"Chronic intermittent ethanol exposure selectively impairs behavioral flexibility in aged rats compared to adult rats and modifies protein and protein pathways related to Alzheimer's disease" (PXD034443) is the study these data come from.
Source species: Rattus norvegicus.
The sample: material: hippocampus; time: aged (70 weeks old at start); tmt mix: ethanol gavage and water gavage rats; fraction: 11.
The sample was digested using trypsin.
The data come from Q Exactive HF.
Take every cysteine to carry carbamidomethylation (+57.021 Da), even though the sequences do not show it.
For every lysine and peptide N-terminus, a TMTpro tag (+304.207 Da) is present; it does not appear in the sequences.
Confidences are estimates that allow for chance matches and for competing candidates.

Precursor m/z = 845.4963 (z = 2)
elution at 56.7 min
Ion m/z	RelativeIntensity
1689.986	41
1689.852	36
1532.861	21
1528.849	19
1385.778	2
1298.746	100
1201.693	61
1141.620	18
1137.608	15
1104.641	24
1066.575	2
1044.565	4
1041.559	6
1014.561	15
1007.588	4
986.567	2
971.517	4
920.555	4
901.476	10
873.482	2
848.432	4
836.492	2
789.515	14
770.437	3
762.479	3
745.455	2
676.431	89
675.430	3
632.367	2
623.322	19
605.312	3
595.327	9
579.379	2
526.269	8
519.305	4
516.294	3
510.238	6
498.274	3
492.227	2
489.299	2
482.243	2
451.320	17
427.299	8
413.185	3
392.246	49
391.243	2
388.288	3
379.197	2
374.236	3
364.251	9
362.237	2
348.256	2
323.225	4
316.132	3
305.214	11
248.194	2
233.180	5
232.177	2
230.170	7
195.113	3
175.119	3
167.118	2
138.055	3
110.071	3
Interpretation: SPPPSMLPQK
Confidence: secure
Modified residues: only the fixed ones
Elemental formula: C64[13C]14H130N14[15N]4O20S
Theoretical neutral mass: 1688.9781 Da
Precursor mass error: -0.0 ppm
Intensity explained: 70%
Bond coverage: 9 of 9
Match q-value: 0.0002
Source protein: Receptor-type tyrosine-protein phosphatase zeta (Ptprz1, Q62656)
Protein positions: 1506-1515
Protein's organism: Rattus norvegicus
Precursor neutral mass: 1688.978 Da
Stretches of unproven order: none
Fragment annotation: y9 1298.746 | y3 676.431 | y8 1201.693 | b1 392.246 | p 1689.986 | y7 1104.641 | internal PPPSML 623.322 | y1 451.320 | b7 1014.561 | y4 789.515 | cleaved tag 305.214 | b6 901.476 | a1 364.251 | internal PPSML 526.269 | internal PPPSM 510.238 | y5 920.555 | y6 1007.588 | b5 770.437 | internal PSM 316.132 | internal PPSM 413.185 | internal PP 195.113 | a6 873.482 | y2 579.379 | p-H2O²⁺ 836.492 | internal PPPS 379.197 | internal PP-CO 167.118 | a7 986.567 | b2 489.299